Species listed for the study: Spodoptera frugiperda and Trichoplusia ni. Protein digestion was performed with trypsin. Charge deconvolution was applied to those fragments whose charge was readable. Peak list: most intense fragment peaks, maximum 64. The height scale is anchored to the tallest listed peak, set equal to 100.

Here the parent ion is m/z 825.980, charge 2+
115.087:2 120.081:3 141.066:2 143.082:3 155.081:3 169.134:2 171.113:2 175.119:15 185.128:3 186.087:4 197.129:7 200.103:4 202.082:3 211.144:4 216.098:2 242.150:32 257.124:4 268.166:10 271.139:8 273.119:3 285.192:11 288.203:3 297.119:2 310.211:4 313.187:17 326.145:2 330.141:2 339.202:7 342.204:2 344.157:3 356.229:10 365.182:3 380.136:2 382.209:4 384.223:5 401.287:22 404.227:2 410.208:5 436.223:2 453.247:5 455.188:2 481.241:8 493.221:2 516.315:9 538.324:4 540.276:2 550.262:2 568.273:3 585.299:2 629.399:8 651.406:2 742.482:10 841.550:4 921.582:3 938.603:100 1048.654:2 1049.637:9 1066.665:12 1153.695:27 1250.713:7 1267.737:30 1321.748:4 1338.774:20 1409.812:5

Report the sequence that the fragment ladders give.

Precursor record: m/z 825.980 | charge 2+ | neutral mass 1649.945 Da.

Starting from water plus a proton (19.018), the y series reads from the C-terminus:
y1 175.119: +156.101 = R
y2 288.203: +113.084 = L/I
y3 401.287: +113.084 = L/I
y4 516.315: +115.028 = D
y5 629.399: +113.084 = L/I
y6 742.482: +113.083 = L/I
y7 841.550: +99.068 = V
y8 938.603: +97.053 = P
y9 1066.665: +128.062 = Q
y10 1153.695: +87.030 = S
y11 1267.737: +114.042 = N
y12 1338.774: +71.037 = A
y13 1409.812: +71.038 = A
The last y ion falls 241.14 short of MH+, which corresponds to a gap, perhaps L/I + Q

b series, N-terminal end first, starting from the mass of a proton (1.007):
b ion 242.150: +241.143 = a gap, perhaps L/I + Q
b ion 313.187: +71.037 = A
b ion 384.223: +71.036 = A
b ion 585.299: +201.076 = a gap, perhaps N + S

Result: <gap 241.143>AANSQPVLLDLLR, incomplete where a mass is shown. Mass does not tell L from I, so L stands for either.

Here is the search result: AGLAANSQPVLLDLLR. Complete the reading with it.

AGL accounts for the 241.143 gap (calc. 241.143).
Calculated mass 1649.946 Da; observed 1649.945 Da.

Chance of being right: 99%
Fragment ions:
mz,ion
175.12,y(1)
288.20,y(2)
401.29,y(3)
516.32,y(4)
629.40,y(5)
742.48,y(6)
841.55,y(7)
938.60,y(8)
1066.67,y(9)
1153.70,y(10)
1267.74,y(11)
1338.77,y(12)
1409.81,y(13)
242.15,b(3)
313.19,b(4)
384.22,b(5)
585.30,b(7)
921.58,y(8)-NH3
1048.65,y(9)-H2O
1049.64,y(9)-NH3
1250.71,y(11)-NH3
1321.75,y(12)-NH3
481.24,b(6)-NH3
568.27,b(7)-NH3
285.19,a(4)
356.23,a(5)
115.09,int(AA-CO)
143.08,int(AA)
169.13,int(PV-CO)
171.11,int(GL)
185.13,int(LA)
186.09,int(AN)
197.13,int(PV)
202.08,int(NS)
216.10,int(SQ)
257.12,int(AAN)
273.12,int(ANS)
310.21,int(PVL)
330.14,int(NSQ)
342.20,int(LLD)
344.16,int(AANS)
538.32,int(PVLLD)
651.41,int(PVLLDL)